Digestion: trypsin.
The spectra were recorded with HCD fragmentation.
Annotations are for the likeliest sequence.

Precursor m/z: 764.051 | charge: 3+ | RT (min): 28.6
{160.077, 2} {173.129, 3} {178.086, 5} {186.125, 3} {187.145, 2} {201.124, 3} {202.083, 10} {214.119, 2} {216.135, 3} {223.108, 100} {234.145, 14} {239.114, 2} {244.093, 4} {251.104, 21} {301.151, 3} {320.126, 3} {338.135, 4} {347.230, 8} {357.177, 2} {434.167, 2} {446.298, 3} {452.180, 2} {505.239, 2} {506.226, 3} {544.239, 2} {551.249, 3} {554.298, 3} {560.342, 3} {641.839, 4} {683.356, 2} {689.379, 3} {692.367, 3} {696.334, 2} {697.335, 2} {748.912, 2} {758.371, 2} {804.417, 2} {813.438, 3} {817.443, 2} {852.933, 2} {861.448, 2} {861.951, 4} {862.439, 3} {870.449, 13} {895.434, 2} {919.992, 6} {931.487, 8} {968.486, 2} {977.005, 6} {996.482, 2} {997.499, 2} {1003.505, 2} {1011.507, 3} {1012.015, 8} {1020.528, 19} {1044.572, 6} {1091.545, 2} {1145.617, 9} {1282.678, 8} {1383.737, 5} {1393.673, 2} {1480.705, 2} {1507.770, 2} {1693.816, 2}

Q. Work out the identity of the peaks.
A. y_2 234.145, y_3 347.230, y_4 446.298, y_5 560.342, y_6 689.379, y_7 817.443, y_8 931.487, y_9 1044.572, y_10 1145.617, y_11 1282.678, y_11²⁺ 641.839, y_12 1383.737, y_12²⁺ 692.367, y_13²⁺ 748.912, y_14²⁺ 813.438, y_15²⁺ 870.449, y_16²⁺ 919.992, y_17²⁺ 977.005, y_18²⁺ 1020.528, b_2 251.104, b_3 338.135, b_4 452.180, b_5 551.249, y_2-H2O 216.135, y_12-H2O²⁺ 683.356, y_14-H2O²⁺ 804.417, y_15-H2O²⁺ 861.448, y_17-NH3²⁺ 968.486, y_18-NH3²⁺ 1012.015, b_3-H2O 320.126, b_4-H2O 434.167, a_2 223.108, parent-NH3³⁺ 758.371, LS-CO internal 173.129, NV-CO internal 186.125, LS internal 201.124, SN internal 202.083, NV internal 214.119, TH internal 239.114, NE internal 244.093, SNV internal 301.151, NEL internal 357.177, y_15-H2O²⁺+i 861.951

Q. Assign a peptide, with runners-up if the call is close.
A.
1. SYSNVNELTHTINQENVLSK | 99%